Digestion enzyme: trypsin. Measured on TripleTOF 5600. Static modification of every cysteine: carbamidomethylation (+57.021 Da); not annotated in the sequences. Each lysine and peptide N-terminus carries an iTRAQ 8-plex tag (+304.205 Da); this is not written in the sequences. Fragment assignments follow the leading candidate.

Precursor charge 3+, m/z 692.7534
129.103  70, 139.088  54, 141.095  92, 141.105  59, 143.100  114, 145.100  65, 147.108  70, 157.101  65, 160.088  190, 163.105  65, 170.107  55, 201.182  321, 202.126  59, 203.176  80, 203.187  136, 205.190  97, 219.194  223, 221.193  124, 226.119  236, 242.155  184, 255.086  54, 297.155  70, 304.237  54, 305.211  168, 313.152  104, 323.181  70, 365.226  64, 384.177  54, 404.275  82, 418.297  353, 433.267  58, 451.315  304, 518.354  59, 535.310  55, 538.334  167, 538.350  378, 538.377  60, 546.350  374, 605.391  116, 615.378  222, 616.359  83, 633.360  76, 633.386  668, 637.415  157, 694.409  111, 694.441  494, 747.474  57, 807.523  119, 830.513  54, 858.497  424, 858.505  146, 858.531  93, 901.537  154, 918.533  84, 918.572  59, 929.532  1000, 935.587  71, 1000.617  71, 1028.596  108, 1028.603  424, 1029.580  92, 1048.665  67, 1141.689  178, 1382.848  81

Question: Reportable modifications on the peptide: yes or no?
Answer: No, none to report.

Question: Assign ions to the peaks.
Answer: b6+ = 929.532, b3+ = 633.386, y4+ = 694.441, b5+ = 858.497, b7+ = 1028.603, y2+ = 538.350, b2+ = 546.350, b1+ = 418.297, y1+ = 451.315, PQ internal = 226.119, b3-H2O+ = 615.378, b8+ = 1141.689, cleaved tag = 305.211, y3+ = 637.415, a6+ = 901.537, y5+ = 807.523, a3+ = 605.391, QSP internal = 313.152, b3-NH3+ = 616.359, y6+ = 935.587, PQA internal = 297.155, y7+ = 1048.665, a2+ = 518.354

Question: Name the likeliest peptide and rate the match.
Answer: LQSPQAVLQLGVSK, probability 99%

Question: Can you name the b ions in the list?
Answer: b1, b2, b3, b5, b6, b7 and b8.

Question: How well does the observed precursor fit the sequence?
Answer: Since the calculated m/z is 692.7594, the error works out to -8.7 ppm.